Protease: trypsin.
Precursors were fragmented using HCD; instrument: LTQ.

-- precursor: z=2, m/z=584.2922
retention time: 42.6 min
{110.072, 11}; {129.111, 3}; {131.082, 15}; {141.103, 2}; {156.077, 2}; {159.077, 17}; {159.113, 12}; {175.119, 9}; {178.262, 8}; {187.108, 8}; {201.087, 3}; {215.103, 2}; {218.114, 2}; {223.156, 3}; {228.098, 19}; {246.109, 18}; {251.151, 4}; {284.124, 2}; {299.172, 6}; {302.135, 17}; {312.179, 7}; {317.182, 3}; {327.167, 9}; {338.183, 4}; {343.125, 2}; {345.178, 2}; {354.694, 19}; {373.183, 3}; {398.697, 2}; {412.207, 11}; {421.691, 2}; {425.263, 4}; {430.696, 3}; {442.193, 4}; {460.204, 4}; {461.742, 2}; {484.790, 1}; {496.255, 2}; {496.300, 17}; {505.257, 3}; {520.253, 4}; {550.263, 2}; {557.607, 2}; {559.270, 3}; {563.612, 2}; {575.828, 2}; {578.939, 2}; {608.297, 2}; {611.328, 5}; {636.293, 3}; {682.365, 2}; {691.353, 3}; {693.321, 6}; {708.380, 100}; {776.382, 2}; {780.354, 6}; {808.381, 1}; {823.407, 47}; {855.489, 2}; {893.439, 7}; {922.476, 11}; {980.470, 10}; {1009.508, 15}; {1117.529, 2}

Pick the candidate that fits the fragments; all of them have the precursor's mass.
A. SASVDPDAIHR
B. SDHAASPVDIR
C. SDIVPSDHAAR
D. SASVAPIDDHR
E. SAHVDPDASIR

Answer: A, SASVDPDAIHR.

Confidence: 0.99
Assignments: 175.119 is y1, 312.179 is y2, 425.263 is y3, 496.300 is y4, 611.328 is y5, 708.380 is y6, 354.694 is y6++, 823.407 is y7, 412.207 is y7++, 922.476 is y8, 461.742 is y8++, 1009.508 is y9, 505.257 is y9++, 159.077 is b2, 246.109 is b3, 345.178 is b4, 460.204 is b5, 691.353 is y6-NH3, 496.255 is y9-H2O++, 228.098 is b3-H2O, 327.167 is b4-H2O, 442.193 is b5-H2O, 131.082 is a2, 218.114 is a3, 317.182 is a4, 159.113 is internal-SV-CO, 187.108 is internal-SV, 215.103 is internal-VD, 284.124 is internal-PDA, 302.135 is internal-SVD, 110.072 is imm. H
Further peaks fit a co-eluting peptide: HLM[Oxidation]THHSLSPEEYR (3+), giving 251.151 is b2, 338.183 is y2, 636.293 is b5, 693.321 is y5, 780.354 is y6, 893.439 is y7, 980.470 is y8, 1117.529 is y9